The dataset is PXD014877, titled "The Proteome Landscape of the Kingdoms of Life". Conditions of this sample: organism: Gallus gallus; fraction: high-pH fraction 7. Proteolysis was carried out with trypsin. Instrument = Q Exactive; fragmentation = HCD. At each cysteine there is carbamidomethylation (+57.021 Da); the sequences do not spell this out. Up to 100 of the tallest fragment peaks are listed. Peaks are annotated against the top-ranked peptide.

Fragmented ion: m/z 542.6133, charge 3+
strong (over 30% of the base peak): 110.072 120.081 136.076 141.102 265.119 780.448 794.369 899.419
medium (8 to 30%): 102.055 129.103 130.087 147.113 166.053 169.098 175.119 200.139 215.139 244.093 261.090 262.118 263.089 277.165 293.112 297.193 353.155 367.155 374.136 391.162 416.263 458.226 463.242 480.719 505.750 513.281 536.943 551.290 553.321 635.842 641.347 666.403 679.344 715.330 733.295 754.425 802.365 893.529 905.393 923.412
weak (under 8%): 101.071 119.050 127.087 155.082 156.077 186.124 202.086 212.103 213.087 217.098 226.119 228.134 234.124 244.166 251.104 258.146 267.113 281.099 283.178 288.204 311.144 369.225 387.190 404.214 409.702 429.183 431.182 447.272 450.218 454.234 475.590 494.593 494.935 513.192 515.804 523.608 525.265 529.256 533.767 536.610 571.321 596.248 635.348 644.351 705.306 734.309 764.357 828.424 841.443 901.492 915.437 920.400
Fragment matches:
- Q immonium, 101.071
- E immonium, 102.055
- H immonium, 110.072
- y1+, 175.119
- b3+, 202.086
- y4++, 277.165
- y2+, 288.204
- b7++, 367.155
- y3+, 416.263
- y7++, 447.272
- y11+++, 475.590
- b9++, 480.719
- y12+++, 494.593
- y8++, 515.804
- y13+++, 523.608
- p-H2O+++, 536.610
- p-NH3+++, 536.943
- y4+, 553.321
- y9-H2O++, 571.321
- b6+, 596.248
- y10-H2O++, 635.348
- y10-NH3++, 635.842
- y10++, 644.351
- y5+, 666.403
- a7+, 705.306
- b7+, 733.295
- y6+, 780.448
- y7+, 893.529
Potential peptides:
  GSGHQEHINIHQLR 0.99
Mods: none | Mass error: -0.1 ppm | Neutral mass: 1624.818 Da | Residues whose order the peaks leave open: Q5-E6